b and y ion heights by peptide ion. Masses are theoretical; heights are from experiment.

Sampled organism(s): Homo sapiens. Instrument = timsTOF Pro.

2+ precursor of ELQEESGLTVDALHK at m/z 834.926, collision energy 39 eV
284.172 (100) <y2>,
371.193 (57) <b3>,
397.256 (60) <y3>,
468.293 (78) <y4>,
500.235 (57) <b4>,
583.320 (67) <y5>,
629.278 (13) <b5>,
682.388 (44) <y6>,
716.310 (11) <b6>,
773.331 (46) <b7>,
783.436 (80) <y7>,
886.415 (40) <b8>,
896.520 (68) <y8>,
953.541 (99) <y9>,
987.463 (25) <b9>,
1040.573 (40) <y10>,
1086.531 (60) <b10>,
1169.616 (13) <y11>,
1272.595 (13) <b12>,
1298.659 (11) <y12>,
1385.679 (44) <b13>

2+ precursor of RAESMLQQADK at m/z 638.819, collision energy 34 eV
262.140 (41) <y2>,
333.177 (57) <y3>,
357.188 (45) <b3>,
444.220 (62) <b4>,
461.235 (58) <y4>,
575.261 (75) <b5>,
589.294 (41) <y5>,
688.345 (100) <b6>,
702.378 (44) <y6>,
816.403 (67) <b7>,
833.419 (54) <y7>,
944.462 (42) <b8>,
1015.499 (11) <b9>,
1120.530 (46) <y10>,
1130.526 (47) <b10>

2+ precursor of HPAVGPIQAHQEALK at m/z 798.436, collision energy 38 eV
235.119 (100) <b2>,
306.156 (39) <b3>,
405.224 (63) <b4>,
460.277 (35) <y4>,
462.246 (12) <b5>,
588.335 (89) <y5>,
672.383 (34) <b7>,
725.394 (79) <y6>,
796.431 (24) <y7>,
800.441 (49) <b8>,
871.478 (31) <b9>,
924.490 (45) <y8>,
1008.537 (28) <b10>,
1134.627 (35) <y10>,
1136.596 (47) <b11>,
1191.648 (29) <y11>,
1361.754 (12) <y13>

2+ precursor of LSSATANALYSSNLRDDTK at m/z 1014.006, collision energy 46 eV
248.160 (81) <y2>,
359.193 (57) <b4>,
363.187 (62) <y3>,
460.240 (55) <b5>,
478.214 (31) <y4>,
531.277 (46) <b6>,
634.315 (68) <y5>,
716.357 (91) <b8>,
829.441 (57) <b9>,
861.442 (28) <y7>,
948.474 (69) <y8>,
992.505 (82) <b10>,
1035.506 (41) <y9>,
1198.570 (100) <y10>,
1311.654 (18) <y11>,
1382.691 (34) <y12>

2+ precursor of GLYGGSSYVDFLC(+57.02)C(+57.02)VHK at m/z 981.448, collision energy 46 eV
284.172 (100) <y2>,
334.176 (33) <b3>,
383.240 (35) <y3>,
391.198 (21) <b4>,
448.219 (47) <b5>,
535.251 (23) <b6>,
543.271 (34) <y4>,
622.283 (65) <b7>,
703.301 (39) <y5>,
785.346 (35) <b8>,
816.385 (66) <y6>,
884.415 (55) <b9>,
963.454 (45) <y7>,
1078.481 (92) <y8>,
1177.549 (24) <y9>,
1340.613 (19) <y10>,
1514.677 (23) <y12>,
1628.720 (32) <y14>

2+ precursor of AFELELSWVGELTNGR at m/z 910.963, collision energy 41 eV
219.113 (40) <b2>,
346.183 (17) <y3>,
348.155 (15) <b3>,
447.231 (19) <y4>,
461.239 (37) <b4>,
560.315 (26) <y5>,
590.282 (46) <b5>,
689.358 (25) <y6>,
703.366 (15) <b6>,
746.379 (100) <y7>,
790.398 (17) <b7>,
845.448 (33) <y8>,
976.477 (8) <b8>,
1031.527 (37) <y9>,
1075.546 (25) <b9>,
1118.559 (50) <y10>,
1231.643 (25) <y11>,
1360.686 (15) <y12>,
1374.694 (7) <b12>

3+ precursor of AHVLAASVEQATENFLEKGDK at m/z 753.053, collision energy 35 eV
209.103 (34) <b2>,
262.140 (22) <y2>,
308.172 (97) <b3>,
319.161 (32) <y3>,
325.685 (7) <b7++>,
375.219 (8) <b8++>,
421.256 (100) <b4>,
439.740 (73) <b9++>,
447.256 (39) <y4>,
475.751 (33) <y8++>,
492.293 (51) <b5>,
503.769 (22) <b10++>,
539.288 (63) <b11++>,
540.272 (14) <y9++>,
563.330 (25) <b6>,
576.299 (47) <y5>,
589.812 (17) <b12++>,
590.796 (86) <y10++>,
626.314 (38) <y11++>,
650.362 (57) <b7>,
654.333 (22) <b13++>,
689.383 (39) <y6>,
690.344 (24) <y12++>,
711.355 (15) <b14++>,
749.430 (32) <b8>,
754.865 (55) <y13++>,
784.889 (28) <b15++>,
804.399 (37) <y14++>,
836.451 (12) <y7>,
841.431 (5) <b16++>,
847.915 (24) <y15++>,
878.473 (17) <b9>,
883.434 (29) <y16++>,
918.952 (33) <y17++>,
950.494 (20) <y8>,
975.494 (35) <y18++>,
1006.532 (17) <b10>,
1025.029 (75) <y19++>,
1056.024 (18) <b20++>,
1077.569 (14) <b11>,
1079.537 (15) <y9>,
1178.616 (24) <b12>,
1180.584 (24) <y10>,
1251.622 (26) <y11>,
1379.680 (14) <y12>,
1508.723 (5) <y13>

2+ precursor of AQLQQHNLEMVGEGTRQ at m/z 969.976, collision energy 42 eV
313.187 (100) <b3>,
461.247 (58) <y4>,
569.304 (29) <b5>,
590.289 (57) <y5>,
647.311 (95) <y6>,
706.363 (94) <b6>,
746.379 (45) <y7>,
877.420 (30) <y8>,
933.490 (15) <b8>,
1006.462 (45) <y9>,
1370.648 (25) <y12>,
1498.707 (60) <y13>

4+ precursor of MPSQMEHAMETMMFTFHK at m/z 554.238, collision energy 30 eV
284.172 (41) <y2>,
405.702 (73) <y6++>,
431.240 (39) <y3>,
444.191 (30) <b4>,
456.689 (52) <b8++>,
522.209 (100) <b9++>,
532.288 (51) <y4>,
575.232 (22) <b5>,
586.267 (9) <y9++>,
586.730 (48) <b10++>,
637.254 (34) <b11++>,
679.356 (28) <y5>,
704.274 (44) <b6>,
755.836 (25) <y12++>,
810.397 (37) <y6>,
912.370 (18) <b8>,
941.437 (18) <y7>,
1042.485 (34) <y8>,
1043.411 (19) <b9>,
1273.501 (21) <b11>

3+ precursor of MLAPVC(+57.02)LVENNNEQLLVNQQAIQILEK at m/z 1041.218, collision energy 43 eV
245.132 (87) <b2>,
276.155 (21) <y2>,
316.169 (17) <b3>,
389.239 (100) <y3>,
413.222 (30) <b4>,
502.324 (33) <y4>,
512.290 (80) <b5>,
535.814 (69) <y9++>,
592.835 (84) <y10++>,
630.382 (79) <y5>,
672.321 (63) <b6>,
743.466 (47) <y6>,
785.405 (71) <b7>,
814.503 (14) <y7>,
884.473 (16) <b8>,
942.562 (70) <y8>,
1013.516 (54) <b9>,
1070.620 (83) <y9>,
1127.559 (30) <b10>,
1169.124 (83) <y20++>,
1184.663 (80) <y10>,
1241.602 (51) <b11>,
1283.732 (33) <y11>,
1355.645 (16) <b12>,
1403.742 (16) <y24++>

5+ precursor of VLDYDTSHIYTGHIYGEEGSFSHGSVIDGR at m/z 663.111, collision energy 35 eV
232.140 (26) <y2>,
328.187 (17) <b3>,
347.167 (10) <y3>,
420.720 (44) <y8++>,
460.251 (16) <y4>,
464.236 (23) <y9++>,
491.250 (28) <b4>,
537.770 (30) <y10++>,
559.320 (14) <y5>,
609.797 (23) <y12++>,
646.352 (50) <y6>,
654.809 (15) <b11++>,
674.318 (28) <y13++>,
683.320 (9) <b12++>,
703.373 (100) <y7>,
707.325 (5) <b6>,
738.839 (21) <y14++>,
767.350 (18) <y15++>,
794.357 (15) <b7>,
840.432 (21) <y8>,
848.882 (14) <y16++>,
905.424 (31) <y17++>,
927.464 (12) <y9>,
982.955 (26) <b17++>,
1002.464 (14) <y19++>,
1052.988 (19) <y20++>,
1074.533 (23) <y10>,
1134.519 (6) <y21++>,
1161.565 (17) <y11>,
1218.586 (5) <y12>,
1533.693 (17) <y15>

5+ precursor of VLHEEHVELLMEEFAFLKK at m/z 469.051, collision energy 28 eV
240.134 (96) <b4++>,
275.208 (64) <y2>,
350.219 (58) <b3>,
373.185 (67) <b6++>,
388.292 (27) <y3>,
479.261 (86) <b4>,
487.241 (100) <b8++>,
506.279 (76) <y8++>,
535.360 (29) <y4>,
543.783 (80) <b9++>,
606.397 (29) <y5>,
608.304 (55) <b5>,
745.363 (43) <b6>,
753.466 (58) <y6>,
844.431 (64) <b7>,
973.474 (51) <b8>,
1011.551 (12) <y8>

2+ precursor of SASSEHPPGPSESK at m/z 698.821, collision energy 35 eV
234.145 (53) <y2>,
246.108 (21) <b3>,
333.140 (48) <b4>,
363.187 (14) <y3>,
462.183 (48) <b5>,
599.242 (46) <b6>,
604.294 (30) <y6>,
696.295 (7) <b7>,
701.346 (14) <y7>,
798.399 (100) <y8>,
935.458 (7) <y9>,
1034.454 (6) <b11>,
1064.501 (6) <y10>,
1163.496 (16) <b12>

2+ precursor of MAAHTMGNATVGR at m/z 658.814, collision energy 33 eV
411.181 (40) <b4>,
503.294 (47) <y5>,
512.229 (55) <b5>,
617.337 (49) <y6>,
643.269 (78) <b6>,
674.358 (26) <y7>,
700.291 (27) <b7>,
805.398 (57) <y8>,
906.446 (100) <y9>,
986.418 (12) <b10>,
1043.505 (24) <y10>,
1114.542 (42) <y11>,
1185.579 (10) <y12>